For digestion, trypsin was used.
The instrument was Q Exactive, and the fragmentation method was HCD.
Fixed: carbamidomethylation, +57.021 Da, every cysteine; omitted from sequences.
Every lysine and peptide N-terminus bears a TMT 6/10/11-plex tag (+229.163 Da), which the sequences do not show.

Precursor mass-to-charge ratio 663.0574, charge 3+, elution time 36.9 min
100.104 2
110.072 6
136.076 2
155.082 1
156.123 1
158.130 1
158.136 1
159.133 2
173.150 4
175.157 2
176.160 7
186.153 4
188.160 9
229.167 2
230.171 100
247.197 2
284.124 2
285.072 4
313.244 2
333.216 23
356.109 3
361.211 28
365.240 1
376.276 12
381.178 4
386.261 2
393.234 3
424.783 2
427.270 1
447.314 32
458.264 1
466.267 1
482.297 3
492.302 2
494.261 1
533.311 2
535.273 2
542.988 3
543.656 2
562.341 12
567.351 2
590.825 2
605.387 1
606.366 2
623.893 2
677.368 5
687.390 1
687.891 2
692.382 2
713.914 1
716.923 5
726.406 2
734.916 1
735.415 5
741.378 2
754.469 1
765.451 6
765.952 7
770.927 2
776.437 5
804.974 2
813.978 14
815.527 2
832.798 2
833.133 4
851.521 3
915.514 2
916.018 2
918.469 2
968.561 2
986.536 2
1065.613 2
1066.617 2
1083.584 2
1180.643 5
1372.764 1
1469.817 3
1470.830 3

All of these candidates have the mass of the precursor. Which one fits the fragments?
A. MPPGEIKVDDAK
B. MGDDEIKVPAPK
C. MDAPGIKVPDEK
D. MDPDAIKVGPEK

Best fit: A

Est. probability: 99%
Explained peaks:
cleaved tag	230.171
y2	447.314
b1	361.211
a1	333.216
y11^2	813.978
y1	376.276
y3	562.341
y10^2+i	765.952
y10^2	765.451
y9^2	716.923
y4	677.368
y5	776.437
int(PPGE)	381.178
y11^3	542.988
int(PPGEIK)	851.521
y7^2	623.893
b7^2	606.366
int(PGE)	284.124
b10^2	770.927
b5	741.378
y11-18^2	804.974
y6^2	567.351
b2	458.264
int(PPGEI)	494.261
int(PGEIK)	754.469
int(KVDD)	687.390